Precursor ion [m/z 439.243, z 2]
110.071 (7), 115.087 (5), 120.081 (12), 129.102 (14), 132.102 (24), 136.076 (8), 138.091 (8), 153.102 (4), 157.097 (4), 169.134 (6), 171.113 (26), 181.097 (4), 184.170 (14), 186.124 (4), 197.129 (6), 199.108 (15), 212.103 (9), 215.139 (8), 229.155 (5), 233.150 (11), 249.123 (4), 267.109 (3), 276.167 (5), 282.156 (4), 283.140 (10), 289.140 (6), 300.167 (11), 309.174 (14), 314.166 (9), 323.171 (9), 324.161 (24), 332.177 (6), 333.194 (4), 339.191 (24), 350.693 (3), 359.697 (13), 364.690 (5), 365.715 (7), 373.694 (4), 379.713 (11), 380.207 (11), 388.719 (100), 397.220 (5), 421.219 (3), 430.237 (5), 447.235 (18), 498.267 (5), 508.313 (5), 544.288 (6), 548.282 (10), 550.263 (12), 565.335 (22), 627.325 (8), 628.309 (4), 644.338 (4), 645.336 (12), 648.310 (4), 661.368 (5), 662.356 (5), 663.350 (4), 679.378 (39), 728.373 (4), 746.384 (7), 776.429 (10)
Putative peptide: TPNGKFTL
Match probability: 0.99
Mods: none
Molecular formula: C40H64N10O12
Calculated monoisotopic mass: 876.4705 Da
Bond coverage: 7 of 7
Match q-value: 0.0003
Protein: Corticotropin-releasing factor-binding protein (CRHBP, P24387)
Location: 189-196
Species: Homo sapiens
Precursor neutral mass: 876.471 Da
Stretches of unproven order: none
What each peak is: 388.719: y7++, 679.378: y6, 171.113: a2, 132.102: y1, 565.335: y5, 447.235: int(NGKF), 199.108: b2, 120.081: F immonium, 645.336: b6, 300.167: int(NGK), 233.150: y2, 380.207: y7-NH3++, 379.713: y7-H2O++, 776.429: y7, 323.171: b6++, 212.103: int(PN), 314.166: b6-H2O++, 627.325: b6-H2O, 215.139: y2-H2O, 746.384: b7, 544.288: int(PNGKF), 662.356: y6-NH3, 498.267: b5, 364.690: b7-H2O++, 661.368: y6-H2O, 397.220: int(PNGK), 430.237: p-H2O++, 508.313: y4, 186.124: int(GK), 373.694: b7++, 728.373: b7-H2O, 249.123: int(FT), 333.194: int(GKF), 181.097: b2-H2O, 628.309: b6-NH3

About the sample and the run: The analysed material came from Homo sapiens. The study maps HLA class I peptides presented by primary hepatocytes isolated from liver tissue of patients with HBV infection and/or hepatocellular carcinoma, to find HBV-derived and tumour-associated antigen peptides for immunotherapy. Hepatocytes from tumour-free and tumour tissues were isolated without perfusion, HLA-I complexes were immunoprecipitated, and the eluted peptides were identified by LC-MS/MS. Experimental condition: extract: HLA-I bound peptides (immunoprecipitation). Protease digestion: not performed. Instrument: Orbitrap Fusion Lumos (fragmentation by HCD).